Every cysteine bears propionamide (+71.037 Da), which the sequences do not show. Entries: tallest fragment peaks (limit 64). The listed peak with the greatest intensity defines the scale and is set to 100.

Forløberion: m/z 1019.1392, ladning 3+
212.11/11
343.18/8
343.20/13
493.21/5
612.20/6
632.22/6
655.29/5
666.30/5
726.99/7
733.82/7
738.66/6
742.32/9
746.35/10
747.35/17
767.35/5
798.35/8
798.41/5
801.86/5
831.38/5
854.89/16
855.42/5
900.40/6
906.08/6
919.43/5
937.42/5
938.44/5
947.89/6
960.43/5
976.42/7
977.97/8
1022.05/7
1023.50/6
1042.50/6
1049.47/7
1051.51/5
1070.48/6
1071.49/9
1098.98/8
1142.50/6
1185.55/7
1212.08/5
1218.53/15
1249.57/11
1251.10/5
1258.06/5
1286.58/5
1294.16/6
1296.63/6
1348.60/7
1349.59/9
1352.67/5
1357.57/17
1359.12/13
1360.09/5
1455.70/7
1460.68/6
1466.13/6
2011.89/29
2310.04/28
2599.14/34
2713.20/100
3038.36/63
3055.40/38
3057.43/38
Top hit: KSEDEEDAAKDTYIIECQGIGMTNPNL - 90%
Monoisotopic mass: 3054.3798 Da
Precursor error: +5.2 ppm
Bonds covered: 11 of 26
From protein: RNA 3'-terminal phosphate cyclase (RTCA, O00442)
Protein positions: 340-366
Labelled peaks: {"343.20": "y3", "746.35": "y7", "798.35": "b14^2", "854.89": "b15^2", "919.43": "b16^2", "1070.48": "b18^2", "1098.98": "b19^2", "1218.53": "b11", "1249.57": "b22^2", "1348.60": "b24-NH3^2", "1460.68": "y13", "2011.89": "b17", "2310.04": "b20", "2599.14": "b23", "2713.20": "b24", "3055.40": "precursor"}

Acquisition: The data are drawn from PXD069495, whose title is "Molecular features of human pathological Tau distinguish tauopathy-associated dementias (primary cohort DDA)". The biological material was derived from Homo sapiens. Sample details: material: cerebral cortex; clinical group: Alzheimer disease; extract: sarkosyl-insoluble fraction. The digestion used trypsin. Which instrument? timsTOF Pro.